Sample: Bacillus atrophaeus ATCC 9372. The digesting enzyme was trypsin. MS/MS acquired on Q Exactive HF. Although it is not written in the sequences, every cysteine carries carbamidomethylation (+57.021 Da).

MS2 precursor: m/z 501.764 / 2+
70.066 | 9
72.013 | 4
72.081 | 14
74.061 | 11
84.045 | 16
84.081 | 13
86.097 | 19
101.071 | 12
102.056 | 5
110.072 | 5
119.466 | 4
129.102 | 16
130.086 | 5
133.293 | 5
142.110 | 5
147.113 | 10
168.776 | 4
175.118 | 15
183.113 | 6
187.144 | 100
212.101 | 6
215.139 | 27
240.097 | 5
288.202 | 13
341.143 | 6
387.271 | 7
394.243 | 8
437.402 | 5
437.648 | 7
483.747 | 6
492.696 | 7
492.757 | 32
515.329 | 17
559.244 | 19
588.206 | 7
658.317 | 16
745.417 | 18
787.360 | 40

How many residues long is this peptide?
It has 8 residues.

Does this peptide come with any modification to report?
None.

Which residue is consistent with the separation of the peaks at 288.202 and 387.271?
Peak-to-peak difference 99.069; matches valine (V), residue mass 99.068.

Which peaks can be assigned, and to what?
72.081 immonium V
74.061 immonium T
84.045 immonium E-H2O
86.097 immonium L/I
101.071 a1
102.056 immonium E
175.118 y1
240.097 b2-H2O
288.202 y2
341.143 b3-H2O
387.271 y3
492.757 prec-H2O++
515.329 y4
745.417 y6

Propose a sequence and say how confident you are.
QETEQVLR, near certain, 99%